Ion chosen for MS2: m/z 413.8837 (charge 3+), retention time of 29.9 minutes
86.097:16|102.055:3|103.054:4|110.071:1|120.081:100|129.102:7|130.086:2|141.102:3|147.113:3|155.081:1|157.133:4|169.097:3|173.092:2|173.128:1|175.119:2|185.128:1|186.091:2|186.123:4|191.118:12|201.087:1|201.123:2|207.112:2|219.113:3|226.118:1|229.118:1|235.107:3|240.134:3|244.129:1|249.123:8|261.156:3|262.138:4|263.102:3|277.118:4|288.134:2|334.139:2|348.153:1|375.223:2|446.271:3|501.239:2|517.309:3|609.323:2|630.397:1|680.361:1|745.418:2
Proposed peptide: FEAFDLAK[Carbamidomethyl]NK
Posterior probability: 75%
Lower-ranked matches: anything else, 25%
Matched peaks: 86.097 is Imm-L/I, 102.055 is Imm-E, 120.081 is Imm-F, 129.102 is y1-H2O, 130.086 is y1-NH3, 147.113 is y1, 157.133 is internal-LA-CO, 173.092 is internal-EA-CO, 185.128 is internal-LA, 191.118 is internal-AF-CO, 201.087 is internal-EA, 201.123 is internal-DL-CO, 219.113 is internal-AF, 229.118 is internal-DL, 235.107 is internal-FD-CO, 244.129 is y2-NH3, 249.123 is a2, 261.156 is y2, 263.102 is internal-FD, 277.118 is b2, 334.139 is internal-AFD, 348.153 is b3, 446.271 is y3, 517.309 is y4, 630.397 is y5, 745.418 is y6

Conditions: The digestion used trypsin. Fragmentation = HCD.